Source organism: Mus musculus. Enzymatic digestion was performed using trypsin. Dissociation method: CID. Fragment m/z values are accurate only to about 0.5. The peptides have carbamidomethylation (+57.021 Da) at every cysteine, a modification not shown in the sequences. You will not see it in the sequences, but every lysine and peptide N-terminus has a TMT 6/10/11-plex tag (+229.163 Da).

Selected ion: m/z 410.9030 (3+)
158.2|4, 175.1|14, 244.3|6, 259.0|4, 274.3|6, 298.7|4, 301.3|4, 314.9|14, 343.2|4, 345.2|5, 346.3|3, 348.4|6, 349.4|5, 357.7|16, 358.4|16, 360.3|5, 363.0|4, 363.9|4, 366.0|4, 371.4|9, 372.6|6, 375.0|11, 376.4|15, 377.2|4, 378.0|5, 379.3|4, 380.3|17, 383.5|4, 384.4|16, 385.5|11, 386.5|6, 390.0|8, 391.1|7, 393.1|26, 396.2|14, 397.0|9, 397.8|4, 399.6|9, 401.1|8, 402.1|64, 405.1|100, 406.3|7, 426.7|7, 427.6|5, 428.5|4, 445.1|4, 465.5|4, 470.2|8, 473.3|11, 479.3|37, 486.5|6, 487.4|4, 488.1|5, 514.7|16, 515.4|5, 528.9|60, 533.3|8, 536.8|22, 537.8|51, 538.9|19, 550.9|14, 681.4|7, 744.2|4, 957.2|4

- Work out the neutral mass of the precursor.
  Neutral mass = 3 × (m/z − 1.00728) = 1229.687 Da.

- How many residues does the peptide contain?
  9 amino acid residues.

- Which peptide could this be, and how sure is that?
  TRPNMGAVR
Estimated confidence: very strong, 99%
Runners-up: n/a

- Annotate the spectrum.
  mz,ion
405.1,parent-H2O 3+
402.1,y4
528.9,b8 2+
479.3,b7 2+
175.1,y1
533.3,y5
274.3,y2
345.2,y3
744.2,y7

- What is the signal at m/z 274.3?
  The ion observed at m/z 274.3 is y2. It represents the last 2 residues (VR), charge 1+.

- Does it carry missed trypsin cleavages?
  None present.

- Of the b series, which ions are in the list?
  b7 and b8.

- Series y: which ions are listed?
  y1, y2, y3, y4, y5 and y7.